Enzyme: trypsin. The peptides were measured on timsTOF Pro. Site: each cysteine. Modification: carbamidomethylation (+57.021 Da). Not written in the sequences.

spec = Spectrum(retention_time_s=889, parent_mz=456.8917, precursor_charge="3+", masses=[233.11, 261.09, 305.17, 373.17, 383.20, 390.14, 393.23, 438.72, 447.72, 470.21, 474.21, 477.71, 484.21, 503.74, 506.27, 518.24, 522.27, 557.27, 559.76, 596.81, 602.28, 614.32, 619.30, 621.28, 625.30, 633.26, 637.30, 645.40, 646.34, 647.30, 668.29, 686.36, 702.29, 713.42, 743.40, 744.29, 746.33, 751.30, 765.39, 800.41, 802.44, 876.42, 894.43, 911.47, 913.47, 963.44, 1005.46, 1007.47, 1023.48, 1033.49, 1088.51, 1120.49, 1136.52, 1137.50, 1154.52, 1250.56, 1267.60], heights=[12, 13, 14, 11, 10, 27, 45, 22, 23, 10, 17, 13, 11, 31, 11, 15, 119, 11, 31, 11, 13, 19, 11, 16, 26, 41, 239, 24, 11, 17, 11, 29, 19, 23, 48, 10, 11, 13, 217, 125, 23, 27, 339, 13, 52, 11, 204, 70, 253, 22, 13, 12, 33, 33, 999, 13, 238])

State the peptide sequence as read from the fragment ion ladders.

Neutral precursor mass: 1367.653 Da, from m/z 456.8917 at charge 3+.

y series, read from the C-terminus, starting from water plus a proton (19.018):
y 393.23: +374.21 = a stretch that the mass alone does not identify
y 522.27: +129.04 = E
y 637.30: +115.03 = D
y 765.39: +128.09 = K
y 894.43: +129.04 = E
y 1023.48: +129.05 = E
y 1154.52: +131.04 = M
y 1267.60: +113.08 = L/I
The last y ion falls 101.06 short of MH+, which corresponds to T

Putting the steps together: TLMEEKDE<374.21>. This is not a full sequence. Mass does not tell L from I, so L stands for either.

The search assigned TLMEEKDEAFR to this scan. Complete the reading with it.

The gap of 374.21 is AFR, calculated 374.207.
The peptide's calculated mass is 1367.639 Da.

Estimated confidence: secure
Ions assigned:
* 1154.52 = y9
* 894.43 = y7
* 1023.48 = y8
* 637.30 = y5
* 1267.60 = y10
* 765.39 = y6
* 522.27 = y4
* 393.23 = y3
* 1136.52 = y9-H2O
* 1137.50 = y9-NH3
* 876.42 = y7-H2O
* 625.30 = y10-H2O^2
* 447.72 = y7^2
* 438.72 = y7-H2O^2
* 261.09 = internal ME
* 373.17 = internal EKD
* 383.20 = y6^2